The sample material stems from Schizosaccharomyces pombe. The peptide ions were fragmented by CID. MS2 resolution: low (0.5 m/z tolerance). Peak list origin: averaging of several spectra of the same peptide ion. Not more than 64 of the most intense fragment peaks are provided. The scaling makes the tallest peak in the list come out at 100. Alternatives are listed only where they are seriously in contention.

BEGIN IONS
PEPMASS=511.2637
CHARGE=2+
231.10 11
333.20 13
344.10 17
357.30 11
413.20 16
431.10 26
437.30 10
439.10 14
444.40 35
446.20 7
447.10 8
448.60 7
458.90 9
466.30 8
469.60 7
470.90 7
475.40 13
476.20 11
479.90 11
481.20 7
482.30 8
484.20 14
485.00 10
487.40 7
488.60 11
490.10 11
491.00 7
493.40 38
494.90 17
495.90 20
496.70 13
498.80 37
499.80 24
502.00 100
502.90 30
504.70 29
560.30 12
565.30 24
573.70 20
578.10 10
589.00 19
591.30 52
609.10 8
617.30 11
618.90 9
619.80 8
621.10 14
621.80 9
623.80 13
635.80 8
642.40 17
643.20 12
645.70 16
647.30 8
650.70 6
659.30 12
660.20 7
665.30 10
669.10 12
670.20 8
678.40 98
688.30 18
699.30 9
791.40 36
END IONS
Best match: DDLSFSPLK (confident, 99%)
Mods: none | Chemical formula: C46H72N10O16 | Theoretical neutral mass: 1020.5128 Da | Backbone bonds with an ion: 5 of 8 | Taxon: Schizosaccharomyces pombe
Ions assigned: 231.10 b2, 344.10 b3, 357.30 y3, 413.20 b4-H2O, 431.10 b4, 444.40 y4, 502.00 p-H2O^2+, 591.30 y5, 647.30 b6-H2O, 665.30 b6, 678.40 y6, 791.40 y7